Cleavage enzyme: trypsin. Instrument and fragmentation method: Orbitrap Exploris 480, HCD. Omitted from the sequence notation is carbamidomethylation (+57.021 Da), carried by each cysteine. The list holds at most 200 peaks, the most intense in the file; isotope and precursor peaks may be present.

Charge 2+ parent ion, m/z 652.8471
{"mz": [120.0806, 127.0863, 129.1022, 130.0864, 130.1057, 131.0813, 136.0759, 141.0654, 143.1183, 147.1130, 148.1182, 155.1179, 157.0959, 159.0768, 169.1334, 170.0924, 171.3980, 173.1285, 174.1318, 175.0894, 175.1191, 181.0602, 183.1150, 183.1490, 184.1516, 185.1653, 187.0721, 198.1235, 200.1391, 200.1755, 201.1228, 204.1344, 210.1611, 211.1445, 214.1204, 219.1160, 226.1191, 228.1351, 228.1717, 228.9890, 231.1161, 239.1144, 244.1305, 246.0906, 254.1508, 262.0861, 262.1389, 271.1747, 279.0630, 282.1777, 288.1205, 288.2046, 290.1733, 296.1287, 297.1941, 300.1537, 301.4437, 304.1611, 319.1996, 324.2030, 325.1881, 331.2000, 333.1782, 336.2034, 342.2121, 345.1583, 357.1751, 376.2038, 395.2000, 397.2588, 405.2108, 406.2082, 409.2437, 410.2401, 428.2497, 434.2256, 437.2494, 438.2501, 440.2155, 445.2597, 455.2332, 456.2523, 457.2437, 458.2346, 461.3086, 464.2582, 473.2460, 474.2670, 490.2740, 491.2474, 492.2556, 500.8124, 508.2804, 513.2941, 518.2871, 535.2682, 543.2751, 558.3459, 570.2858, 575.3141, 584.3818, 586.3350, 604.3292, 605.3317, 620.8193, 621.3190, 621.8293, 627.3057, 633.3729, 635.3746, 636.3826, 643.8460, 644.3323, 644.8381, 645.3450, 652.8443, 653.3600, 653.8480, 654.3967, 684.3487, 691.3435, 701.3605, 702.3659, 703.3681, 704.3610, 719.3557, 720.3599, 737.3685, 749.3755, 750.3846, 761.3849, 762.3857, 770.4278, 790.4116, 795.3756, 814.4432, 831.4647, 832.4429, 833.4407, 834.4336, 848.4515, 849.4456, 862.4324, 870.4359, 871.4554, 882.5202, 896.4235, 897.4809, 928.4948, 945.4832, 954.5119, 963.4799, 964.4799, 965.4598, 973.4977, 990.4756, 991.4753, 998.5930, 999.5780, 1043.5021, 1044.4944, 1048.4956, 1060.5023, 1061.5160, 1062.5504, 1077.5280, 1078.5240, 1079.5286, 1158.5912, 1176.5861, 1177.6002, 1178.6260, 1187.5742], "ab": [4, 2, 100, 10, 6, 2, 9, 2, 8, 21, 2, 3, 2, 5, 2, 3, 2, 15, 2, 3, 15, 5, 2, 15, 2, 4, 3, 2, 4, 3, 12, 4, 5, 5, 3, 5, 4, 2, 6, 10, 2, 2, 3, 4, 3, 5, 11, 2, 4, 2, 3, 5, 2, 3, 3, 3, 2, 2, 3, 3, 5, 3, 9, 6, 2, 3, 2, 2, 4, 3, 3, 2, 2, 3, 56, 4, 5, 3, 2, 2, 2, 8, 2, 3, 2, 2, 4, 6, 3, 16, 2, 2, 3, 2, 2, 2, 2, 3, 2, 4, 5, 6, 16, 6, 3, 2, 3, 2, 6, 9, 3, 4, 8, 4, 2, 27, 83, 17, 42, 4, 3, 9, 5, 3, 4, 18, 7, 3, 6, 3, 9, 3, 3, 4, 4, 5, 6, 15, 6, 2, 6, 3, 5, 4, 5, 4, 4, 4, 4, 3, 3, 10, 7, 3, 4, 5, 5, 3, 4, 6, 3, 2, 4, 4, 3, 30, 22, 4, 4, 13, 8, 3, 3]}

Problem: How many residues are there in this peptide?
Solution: Length: 12 residues.

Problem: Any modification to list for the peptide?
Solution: None to report.

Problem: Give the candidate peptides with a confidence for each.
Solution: KVNMIDLGTADK
Certainty: very high, 99%
Could also be: nothing close

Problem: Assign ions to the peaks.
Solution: 129.10 y1-18 | 130.09 y1-17 | 130.11 y1-18 isotope | 147.11 y1 | 148.12 y1 isotope | 200.18 a2 | 210.16 b2-18 | 211.14 b2-17 | 228.17 b2 | 244.13 y2-18 | 262.14 y2 | 288.12 internal-TAD | 324.20 b3-18 | 325.19 b3-17 | 333.18 y3 | 342.21 b3 | 345.16 internal-VNM | 434.23 y4 | 445.26 a4 | 473.25 b4 | 491.25 y5 | 492.26 y5 isotope | 558.35 a5 | 586.34 b5 | 604.33 y6 | 605.33 y6 isotope | 643.85 p-18^2 | 644.33 p-17^2 | 644.84 p-17^2 isotope | 645.35 p-17^2 2nd isotope | 652.84 p^2 | 684.35 b6-17 | 701.36 b6 | 702.37 b6 isotope | 703.37 b6 2nd isotope | 719.36 y7 | 720.36 y7 isotope | 814.44 b7 | 832.44 y8 | 833.44 y8 isotope | 871.46 b8 | 945.48 y9-18 | 954.51 b9-18 | 963.48 y9 | 964.48 y9 isotope | 1060.50 y10-17 | 1077.53 y10 | 1078.52 y10 isotope | 1079.53 y10 2nd isotope | 1158.59 b11 | 1176.59 y11

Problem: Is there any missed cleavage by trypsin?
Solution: Missed cleavage count: 1; located after K1.

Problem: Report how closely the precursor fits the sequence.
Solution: The calculated m/z equals 652.8476; accordingly, the error equals -0.7 ppm.